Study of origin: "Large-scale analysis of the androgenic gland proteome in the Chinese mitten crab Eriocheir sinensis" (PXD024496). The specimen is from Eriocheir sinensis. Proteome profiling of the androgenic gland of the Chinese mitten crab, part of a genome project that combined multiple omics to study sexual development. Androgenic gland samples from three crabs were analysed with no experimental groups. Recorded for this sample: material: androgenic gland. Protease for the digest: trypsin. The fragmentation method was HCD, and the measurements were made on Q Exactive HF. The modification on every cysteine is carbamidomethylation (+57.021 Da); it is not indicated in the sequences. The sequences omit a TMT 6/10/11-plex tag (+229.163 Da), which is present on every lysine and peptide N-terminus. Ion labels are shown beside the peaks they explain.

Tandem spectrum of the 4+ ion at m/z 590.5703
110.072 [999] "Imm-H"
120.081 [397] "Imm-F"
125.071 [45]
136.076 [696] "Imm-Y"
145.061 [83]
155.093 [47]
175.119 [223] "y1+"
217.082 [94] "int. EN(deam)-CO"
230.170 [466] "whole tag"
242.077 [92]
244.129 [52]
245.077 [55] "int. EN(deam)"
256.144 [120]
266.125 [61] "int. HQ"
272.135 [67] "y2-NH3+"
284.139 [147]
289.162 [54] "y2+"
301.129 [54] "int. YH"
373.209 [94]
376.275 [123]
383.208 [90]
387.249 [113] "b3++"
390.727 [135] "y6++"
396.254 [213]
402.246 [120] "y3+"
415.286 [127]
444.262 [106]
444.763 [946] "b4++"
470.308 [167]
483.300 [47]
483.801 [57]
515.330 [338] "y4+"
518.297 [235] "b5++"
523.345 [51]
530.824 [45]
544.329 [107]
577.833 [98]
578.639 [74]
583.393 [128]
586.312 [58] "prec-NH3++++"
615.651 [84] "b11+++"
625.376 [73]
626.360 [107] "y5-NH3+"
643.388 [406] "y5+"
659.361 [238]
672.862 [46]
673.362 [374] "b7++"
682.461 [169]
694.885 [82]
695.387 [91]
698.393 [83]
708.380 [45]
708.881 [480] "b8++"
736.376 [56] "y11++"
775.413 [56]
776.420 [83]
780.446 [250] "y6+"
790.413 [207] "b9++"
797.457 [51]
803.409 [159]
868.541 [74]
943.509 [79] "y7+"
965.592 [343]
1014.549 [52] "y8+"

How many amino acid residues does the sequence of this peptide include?
Residues: 15.

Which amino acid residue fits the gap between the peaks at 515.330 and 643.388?
A gap of 128.058 fits glutamine (Q), residue mass 128.059.

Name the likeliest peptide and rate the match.
1) KGEN(deam)FFYAYHQLLNR (0.99)

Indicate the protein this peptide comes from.
Cryptocyanin (A0A0A6ZD98), residues 241 to 255.

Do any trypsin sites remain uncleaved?
1 missed, following K1.

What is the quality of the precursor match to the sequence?
The calculated value is m/z 590.5704, and the resulting error is -0.2 ppm.

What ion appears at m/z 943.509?
The ion at m/z 943.509 is y7+, corresponding to the last 7 residues (YHQLLNR), charge 1+.